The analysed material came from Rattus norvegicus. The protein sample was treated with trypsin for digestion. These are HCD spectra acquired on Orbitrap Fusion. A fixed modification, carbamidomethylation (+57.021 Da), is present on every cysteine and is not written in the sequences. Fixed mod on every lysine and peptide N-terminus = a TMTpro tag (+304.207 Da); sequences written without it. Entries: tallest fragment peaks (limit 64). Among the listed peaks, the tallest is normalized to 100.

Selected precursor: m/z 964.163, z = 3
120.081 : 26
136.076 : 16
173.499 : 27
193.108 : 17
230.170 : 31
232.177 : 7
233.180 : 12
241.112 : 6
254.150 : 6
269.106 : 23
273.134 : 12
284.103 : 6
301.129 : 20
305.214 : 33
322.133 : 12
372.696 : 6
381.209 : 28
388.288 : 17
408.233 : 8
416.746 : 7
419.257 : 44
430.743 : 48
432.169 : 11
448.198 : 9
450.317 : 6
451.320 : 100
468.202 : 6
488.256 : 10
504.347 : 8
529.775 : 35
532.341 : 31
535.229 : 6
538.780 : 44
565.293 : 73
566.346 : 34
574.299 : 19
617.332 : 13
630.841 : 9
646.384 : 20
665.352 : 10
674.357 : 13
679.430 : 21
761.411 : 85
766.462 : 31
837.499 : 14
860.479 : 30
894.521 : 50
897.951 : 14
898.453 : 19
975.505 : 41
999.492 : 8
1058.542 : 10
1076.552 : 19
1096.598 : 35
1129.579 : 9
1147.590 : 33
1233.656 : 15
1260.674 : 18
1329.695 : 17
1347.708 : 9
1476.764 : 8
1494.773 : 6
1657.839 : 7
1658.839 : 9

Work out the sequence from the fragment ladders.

Precursor: m/z 964.163; charge: 3+; neutral mass: 2889.467 Da.

y ladder (C-terminus first), start = water + proton (19.018):
y1 451.320: +432.302 = K(+304.21)
y2 566.346: +115.026 = D
y3 679.430: +113.084 = L/I
y4 766.462: +87.032 = S
y5 837.499: +71.037 = A
y6 894.521: +57.022 = G
y8 1096.598: +202.077 = a gap that fits A + M, or D + S, or T + T (order open)
y9 1233.656: +137.058 = H
The whole peptide (MH+) lies 1656.82 above the last y ion, matching residues left unassigned

b ladder, read from the N-terminal end, beginning with a proton (1.007):
b1 419.257: +418.250 = N with the terminal +304.21
b2 532.341: +113.084 = L/I
b3 646.384: +114.043 = N
b4 761.411: +115.027 = D
b5 860.479: +99.068 = V
b6 975.505: +115.026 = D
b7 1076.552: +101.047 = T
b8 1147.590: +71.038 = A
b9 1260.674: +113.084 = L/I
b10 1347.708: +87.034 = S
b11 1494.773: +147.065 = F
b12 1657.839: +163.066 = Y

Result: NLNDVDTALSFYH(202.077 Da)GASLDK, incomplete where a mass is shown. Mass does not tell L from I, so L stands for either.

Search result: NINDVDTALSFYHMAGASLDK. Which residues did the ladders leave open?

- MA: calculated 202.078, observed 202.077
The peptide's calculated mass is 2889.483 Da.

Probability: 99%
Fragment ions:
120.081: Imm-F
136.076: Imm-Y
241.112: HM-CO internal
269.106: HM internal
273.134: YH-CO internal
301.129: YH internal
305.214: cleaved tag
419.257: b_1
432.169: YHM internal
448.198: FYH internal
451.320: y_1
504.347: a_2
532.341: b_2
535.229: SFYH internal
566.346: y_2
617.332: y_9^2
646.384: b_3
679.430: y_3
761.411: b_4
766.462: y_4
837.499: y_5
860.479: b_5
894.521: y_6
897.951: b_13^2
898.453: b_13^2 M+1
975.505: b_6
1058.542: b_7-H2O
1076.552: b_7
1096.598: y_8
1129.579: b_8-H2O
1147.590: b_8
1233.656: y_9
1260.674: b_9
1329.695: b_10-H2O
1347.708: b_10
1476.764: b_11-H2O
1494.773: b_11
1657.839: b_12
1658.839: b_12 M+1